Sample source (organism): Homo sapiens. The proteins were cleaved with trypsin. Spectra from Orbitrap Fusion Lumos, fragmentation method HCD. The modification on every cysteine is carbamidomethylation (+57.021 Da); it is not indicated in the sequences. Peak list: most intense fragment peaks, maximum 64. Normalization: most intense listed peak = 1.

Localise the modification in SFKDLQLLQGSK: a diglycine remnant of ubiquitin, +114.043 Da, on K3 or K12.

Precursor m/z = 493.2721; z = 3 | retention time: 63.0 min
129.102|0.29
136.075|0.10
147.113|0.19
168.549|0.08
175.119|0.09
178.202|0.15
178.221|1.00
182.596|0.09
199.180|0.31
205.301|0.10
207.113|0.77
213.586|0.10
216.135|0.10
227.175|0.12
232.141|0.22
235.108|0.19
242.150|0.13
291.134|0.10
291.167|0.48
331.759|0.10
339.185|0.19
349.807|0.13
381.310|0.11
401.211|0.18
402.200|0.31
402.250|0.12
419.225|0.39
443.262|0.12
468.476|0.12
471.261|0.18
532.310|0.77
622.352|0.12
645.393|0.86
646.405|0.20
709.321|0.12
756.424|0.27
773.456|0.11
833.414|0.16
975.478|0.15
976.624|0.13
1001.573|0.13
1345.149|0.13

Modification at K3 explains y3 at 291.167, y5 at 532.310 and y6 at 645.393; modification at K12 does not. The location is K3: SFK(gg)DLQLLQGSK.

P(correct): 0.99
Ions assigned: {"y1": 147.113, "y3": 291.167, "y4": 419.225, "y5": 532.310, "y6": 645.393, "y7": 773.456, "y9": 1001.573, "y10^2+": 622.352, "b2": 235.108, "b6": 833.414, "y1-H2O": 129.102, "y2-H2O": 216.135, "y4-H2O": 401.211, "y4-NH3": 402.200, "y7-NH3": 756.424, "a2": 207.113, "internal LL-CO": 199.180, "internal LL": 227.175, "internal LQ": 242.150}